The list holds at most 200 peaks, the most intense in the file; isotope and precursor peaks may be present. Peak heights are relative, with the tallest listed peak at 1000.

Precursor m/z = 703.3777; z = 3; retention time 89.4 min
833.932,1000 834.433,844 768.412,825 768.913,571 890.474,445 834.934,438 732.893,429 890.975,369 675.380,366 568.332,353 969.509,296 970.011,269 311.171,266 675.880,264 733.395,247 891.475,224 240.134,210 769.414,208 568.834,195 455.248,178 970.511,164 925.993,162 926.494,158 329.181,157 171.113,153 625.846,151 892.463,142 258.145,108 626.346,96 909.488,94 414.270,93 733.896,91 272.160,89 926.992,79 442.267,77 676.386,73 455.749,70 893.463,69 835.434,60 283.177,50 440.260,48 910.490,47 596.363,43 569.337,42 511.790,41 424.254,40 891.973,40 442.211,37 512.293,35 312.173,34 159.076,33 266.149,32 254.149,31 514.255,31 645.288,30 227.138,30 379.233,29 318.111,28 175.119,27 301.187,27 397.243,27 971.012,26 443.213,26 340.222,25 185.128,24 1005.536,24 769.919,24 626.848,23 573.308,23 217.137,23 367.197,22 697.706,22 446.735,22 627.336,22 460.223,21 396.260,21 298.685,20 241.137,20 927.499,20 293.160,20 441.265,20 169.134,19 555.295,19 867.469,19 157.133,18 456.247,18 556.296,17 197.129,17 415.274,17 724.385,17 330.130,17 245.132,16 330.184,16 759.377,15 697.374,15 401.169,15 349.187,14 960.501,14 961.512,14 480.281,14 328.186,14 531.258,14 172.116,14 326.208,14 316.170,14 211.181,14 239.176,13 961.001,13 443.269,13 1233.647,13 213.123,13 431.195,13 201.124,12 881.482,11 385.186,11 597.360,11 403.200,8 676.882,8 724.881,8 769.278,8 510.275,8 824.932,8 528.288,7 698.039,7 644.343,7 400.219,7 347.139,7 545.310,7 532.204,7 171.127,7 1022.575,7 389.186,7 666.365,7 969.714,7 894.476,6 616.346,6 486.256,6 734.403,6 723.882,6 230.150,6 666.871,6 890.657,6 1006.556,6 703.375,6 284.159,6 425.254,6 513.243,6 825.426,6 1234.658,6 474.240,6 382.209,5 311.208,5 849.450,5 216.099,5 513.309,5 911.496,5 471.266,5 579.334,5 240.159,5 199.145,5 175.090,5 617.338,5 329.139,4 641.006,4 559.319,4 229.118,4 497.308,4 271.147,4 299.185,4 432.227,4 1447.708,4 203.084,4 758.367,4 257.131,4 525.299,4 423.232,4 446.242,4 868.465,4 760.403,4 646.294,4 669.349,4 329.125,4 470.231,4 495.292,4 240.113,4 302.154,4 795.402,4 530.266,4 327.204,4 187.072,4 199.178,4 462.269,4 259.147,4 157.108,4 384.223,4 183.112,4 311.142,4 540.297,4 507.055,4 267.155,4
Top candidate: GLSALMADVDLIPSERPAPR (0.99)
Molecular formula: C91H154N26O29S; Monoisotopic mass: 2107.1096 Da; Mass error: +0.8 ppm; Intensity explained: 93%; Bonds covered: 14 of 19; Species: Paracoccus denitrificans; Observed mass: 2107.111 Da
Explained peaks: y1-H2O = 157.108; int. AL-CO = 157.133; int. SA = 159.076; b2 = 171.113; b2+i = 172.116; int. MA-CO = 175.090; y1 = 175.119; int. LS-H2O = 183.112; int. AL = 185.128; int. AD = 187.072; int. LS = 201.124; int. MA = 203.084; int. LM-CO = 217.137; int. DL = 229.118; a3 = 230.150; b3-H2O = 240.134; b3-H2O+i = 241.137; int. LM = 245.132; int. LSA-H2O = 254.149; b3 = 258.145; b3+i = 259.147; int. PAP = 266.149; int. PAP+i = 267.155; int. LSA = 272.160; y5²⁺ = 298.685; y5²⁺+i = 299.185; a4 = 301.187; b4-H2O = 311.171; b4-H2O+i = 312.173; int. ALM = 316.170; int. MAD = 318.111; int. VDL = 328.186; b4 = 329.181; int. DVD = 330.130; b4+i = 330.184; int. ADVD = 401.169; int. SALM = 403.200; a5 = 414.270; a5+i = 415.274; y4-NH3 = 423.232; b5-H2O = 424.254; b5-H2O+i = 425.254; int. LMAD = 431.195; y4 = 440.260; y4+i = 441.265; b5 = 442.267; int. DVDL = 443.213; b5+i = 443.269; y8-H2O²⁺ = 446.242; y8-NH3²⁺ = 446.735; y8²⁺ = 455.248; y8²⁺+i = 455.749; y8²⁺+2i = 456.247; y9²⁺ = 511.790; y9²⁺+i = 512.293; a6 = 545.310; b6-H2O = 555.295; y10²⁺ = 568.332; y10²⁺+i = 568.834; y10²⁺+2i = 569.337; b6 = 573.308; y5-NH3 = 579.334; y5 = 596.363; a7 = 616.346; y11-NH3²⁺ = 617.338; y11²⁺ = 625.846; y11²⁺+i = 626.346; y11²⁺+2i = 626.848; b7 = 644.343; y12²⁺ = 675.380; y12²⁺+i = 675.880; y12²⁺+2i = 676.386; y12²⁺+3i = 676.882; precursor-H2O³⁺ = 697.374; precursor-NH3³⁺ = 697.706; precursor-NH3³⁺+i = 698.039; precursor³⁺ = 703.375; y13-H2O²⁺ = 723.882; y13-NH3²⁺ = 724.385; y13-NH3²⁺+i = 724.881; y13²⁺ = 732.893; y13²⁺+i = 733.395; y13²⁺+2i = 733.896; y13²⁺+3i = 734.403; b8 = 759.377; y14²⁺ = 768.412; y14²⁺+i = 768.913; y14²⁺+2i = 769.414; y14²⁺+3i = 769.919; y15-H2O²⁺ = 824.932; y15²⁺ = 833.932; y15²⁺+i = 834.433; y15²⁺+2i = 834.934; y15²⁺+3i = 835.434; y16²⁺ = 890.474; y16²⁺+i = 890.975; y16²⁺+2i = 891.475; y16²⁺+3i = 891.973; y8-NH3 = 892.463; y8-NH3+i = 893.463; y8 = 909.488; y8+i = 910.490; y8+2i = 911.496; y17²⁺ = 925.993; y17²⁺+i = 926.494; y17²⁺+2i = 926.992; y17²⁺+3i = 927.499; y18-H2O²⁺ = 960.501; y18-H2O²⁺+i = 961.001; y18²⁺ = 969.509; y18²⁺+i = 970.011; y18²⁺+2i = 970.511; y18²⁺+3i = 971.012; y9 = 1022.575; y11-NH3 = 1233.647; y11-NH3+i = 1234.658

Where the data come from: In terms of species, the sample is from Paracoccus denitrificans SD1. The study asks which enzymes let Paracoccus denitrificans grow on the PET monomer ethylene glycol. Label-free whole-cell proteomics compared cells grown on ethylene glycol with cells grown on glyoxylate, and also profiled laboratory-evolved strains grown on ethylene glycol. The sample: material: cells. Peptides were generated by digestion with trypsin. Peptides were fragmented with HCD and the spectra were recorded on Orbitrap Exploris 480.